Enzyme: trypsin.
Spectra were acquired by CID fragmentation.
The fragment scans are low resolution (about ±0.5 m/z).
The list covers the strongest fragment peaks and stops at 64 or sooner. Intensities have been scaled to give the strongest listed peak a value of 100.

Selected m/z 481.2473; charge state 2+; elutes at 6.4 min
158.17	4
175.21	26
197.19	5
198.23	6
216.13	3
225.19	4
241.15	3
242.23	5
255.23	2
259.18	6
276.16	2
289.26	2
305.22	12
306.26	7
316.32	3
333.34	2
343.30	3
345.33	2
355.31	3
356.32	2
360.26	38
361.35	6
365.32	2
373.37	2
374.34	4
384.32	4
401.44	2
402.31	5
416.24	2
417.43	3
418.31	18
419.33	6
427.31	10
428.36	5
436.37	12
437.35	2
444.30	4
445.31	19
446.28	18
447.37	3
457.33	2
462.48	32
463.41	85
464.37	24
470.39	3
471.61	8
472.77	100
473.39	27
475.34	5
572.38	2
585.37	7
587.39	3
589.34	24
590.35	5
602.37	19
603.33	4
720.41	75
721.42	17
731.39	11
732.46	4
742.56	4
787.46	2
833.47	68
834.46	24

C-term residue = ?
R, that is, arginine.

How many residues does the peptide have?
The peptide has 8 residues.

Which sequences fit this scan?
KLMNDANR [almost certain]

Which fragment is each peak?
y6+ at 720.41, y7+ at 833.47, y3+ at 360.26, y1+ at 175.21, y5+ at 589.34, y7+ iso1 at 834.46, b5+ at 602.37, y6+ iso1 at 721.42, b5-NH3+ at 585.37, y3+ iso1 at 361.35, y4+ at 475.34, y5+ iso1 at 590.35, b2+ at 242.23, y1-NH3+ at 158.17, b2-NH3+ at 225.19, b5+ iso1 at 603.33, b3-H2O+ at 355.31, b4-NH3+ at 470.39, y3-NH3+ at 343.30, y2+ at 289.26, a3+ at 345.33, b7+ at 787.46, y4-H2O+ at 457.33, b3+ at 373.37, y5-NH3+ at 572.38

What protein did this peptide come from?
Uncharacterized protein (A0A8W8M9W7), residues 54 to 61 (not unique: other genes encoding it, 1).